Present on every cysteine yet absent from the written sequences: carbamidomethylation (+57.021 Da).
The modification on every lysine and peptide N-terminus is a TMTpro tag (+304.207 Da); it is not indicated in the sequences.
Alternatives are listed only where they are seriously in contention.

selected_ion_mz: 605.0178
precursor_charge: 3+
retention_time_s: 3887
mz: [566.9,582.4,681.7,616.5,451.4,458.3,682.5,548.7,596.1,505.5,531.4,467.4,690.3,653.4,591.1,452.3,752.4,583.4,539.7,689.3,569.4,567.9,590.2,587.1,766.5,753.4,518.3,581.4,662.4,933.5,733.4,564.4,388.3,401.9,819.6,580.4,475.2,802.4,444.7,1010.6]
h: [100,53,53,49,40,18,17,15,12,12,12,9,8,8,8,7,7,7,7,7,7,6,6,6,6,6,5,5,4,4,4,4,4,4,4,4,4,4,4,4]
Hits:
* EEVASLQAVMK (firm)
Modified residues: only the fixed ones; Theoretical neutral mass: 1812.0312 Da; Cleavages seen: 8 of 10; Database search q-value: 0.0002; From protein: Rab GTPase-binding effector protein 1 (RABEP1, Q15276); Protein's organism: Homo sapiens; Precursor neutral mass: 1812.032 Da
Annotation: 451.4 y1 | 582.4 y2 | 752.4 y4 | 690.3 y10^2 | 662.4 b3 | 733.4 b4 | 933.5 b6 | 467.4 b6^2 | 531.4 b7^2 | 566.9 b8^2 | 616.5 b9^2 | 564.4 y2-H2O | 802.4 b5-H2O | 458.3 b6-H2O^2 | 681.7 b10^2 or y3 | 452.3 y1 13C | 583.4 y2 13C

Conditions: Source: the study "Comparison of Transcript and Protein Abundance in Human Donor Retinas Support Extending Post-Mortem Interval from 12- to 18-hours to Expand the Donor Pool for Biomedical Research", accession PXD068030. The sample analysed here came from Homo sapiens. Conditions of this sample: material: retina (macular punch inferior to fovea); mixed in multiplex: post-mortem interval 12 h and 18 h, 7 donors; fraction: high pH fraction 27% acetonitrile. Digestion of the proteins employed trypsin. Mass spectrometer: Orbitrap Eclipse. Fragmentation method: CID. Expect fragment mass errors of up to 0.5 m/z.